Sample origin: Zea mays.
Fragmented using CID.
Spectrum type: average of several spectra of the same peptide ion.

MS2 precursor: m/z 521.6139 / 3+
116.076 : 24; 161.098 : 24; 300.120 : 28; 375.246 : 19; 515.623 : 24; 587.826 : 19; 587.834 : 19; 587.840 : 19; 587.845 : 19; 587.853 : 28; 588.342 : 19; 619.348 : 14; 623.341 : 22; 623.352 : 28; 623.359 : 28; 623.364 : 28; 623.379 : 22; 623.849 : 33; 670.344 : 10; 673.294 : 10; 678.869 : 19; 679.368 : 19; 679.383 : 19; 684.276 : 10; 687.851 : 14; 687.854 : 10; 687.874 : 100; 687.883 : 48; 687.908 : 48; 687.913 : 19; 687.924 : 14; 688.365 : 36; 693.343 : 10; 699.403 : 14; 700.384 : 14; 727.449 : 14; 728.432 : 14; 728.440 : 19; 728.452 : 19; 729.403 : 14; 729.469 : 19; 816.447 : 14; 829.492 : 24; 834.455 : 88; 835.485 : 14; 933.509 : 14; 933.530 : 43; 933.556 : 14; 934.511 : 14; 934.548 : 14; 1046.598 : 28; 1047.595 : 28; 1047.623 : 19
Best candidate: STEAGALVSKLTEEK
Match probability: 0.99
Calculated mass: 1561.8199 Da
Intensity explained: 42%
Bonds covered: 7 of 14
Stretches of unproven order: S1-T2, G5-A6, S9-K10, L11-K15
Peak annotations: {"161.098": "a2", "300.120": "b3-18", "515.623": "p-18^3", "587.840": "y11^2", "588.342": "y11^2+i", "619.348": "y5", "623.359": "y12^2", "678.869": "y13-18^2", "679.368": "y13-17^2", "687.874": "y13^2", "729.403": "b8", "816.447": "y7-18", "834.455": "y7", "933.530": "y8", "934.548": "y8+i", "1046.598": "y9", "1047.595": "y9+i"}